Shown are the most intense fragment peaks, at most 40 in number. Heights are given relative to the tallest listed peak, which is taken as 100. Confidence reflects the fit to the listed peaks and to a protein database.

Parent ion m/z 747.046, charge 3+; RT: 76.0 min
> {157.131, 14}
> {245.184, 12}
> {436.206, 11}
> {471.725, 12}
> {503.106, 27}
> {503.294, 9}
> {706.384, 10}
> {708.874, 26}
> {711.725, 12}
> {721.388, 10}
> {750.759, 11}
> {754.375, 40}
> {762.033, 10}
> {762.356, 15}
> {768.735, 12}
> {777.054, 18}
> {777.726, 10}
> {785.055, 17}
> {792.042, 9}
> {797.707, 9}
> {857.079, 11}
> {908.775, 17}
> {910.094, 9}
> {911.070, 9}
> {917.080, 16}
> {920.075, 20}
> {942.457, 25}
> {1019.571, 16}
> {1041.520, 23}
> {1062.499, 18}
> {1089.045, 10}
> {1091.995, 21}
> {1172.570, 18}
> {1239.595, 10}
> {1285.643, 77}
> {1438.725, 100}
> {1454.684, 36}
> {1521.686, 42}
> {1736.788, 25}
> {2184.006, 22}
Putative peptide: FAGGIADDTASTIFANALGTGIR
Est. probability: 0.60
Close rivals: something unlisted (prob. 0.40)
Observed mass: 2238.116 Da
Peaks accounted for:
> {157.131, 14} = none
> {245.184, 12} = none
> {436.206, 11} = none
> {471.725, 12} = none
> {503.106, 27} = none
> {503.294, 9} = y5+
> {706.384, 10} = none
> {708.874, 26} = none
> {711.725, 12} = none
> {721.388, 10} = none
> {750.759, 11} = none
> {754.375, 40} = none
> {762.033, 10} = none
> {762.356, 15} = none
> {768.735, 12} = none
> {777.054, 18} = none
> {777.726, 10} = none
> {785.055, 17} = none
> {792.042, 9} = none
> {797.707, 9} = none
> {857.079, 11} = none
> {908.775, 17} = none
> {910.094, 9} = none
> {911.070, 9} = none
> {917.080, 16} = none
> {920.075, 20} = none
> {942.457, 25} = none
> {1019.571, 16} = y10+
> {1041.520, 23} = none
> {1062.499, 18} = none
> {1089.045, 10} = none
> {1091.995, 21} = none
> {1172.570, 18} = none
> {1239.595, 10} = none
> {1285.643, 77} = none
> {1438.725, 100} = none
> {1454.684, 36} = none
> {1521.686, 42} = none
> {1736.788, 25} = none
> {2184.006, 22} = none

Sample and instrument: Sample source (organism): Cuniculiplasma divulgatum. Recorded for this sample: strain: S5 (JCM 30642T); material: cells; medium: modified DSMZ medium 88. Digestion of the proteins employed trypsin.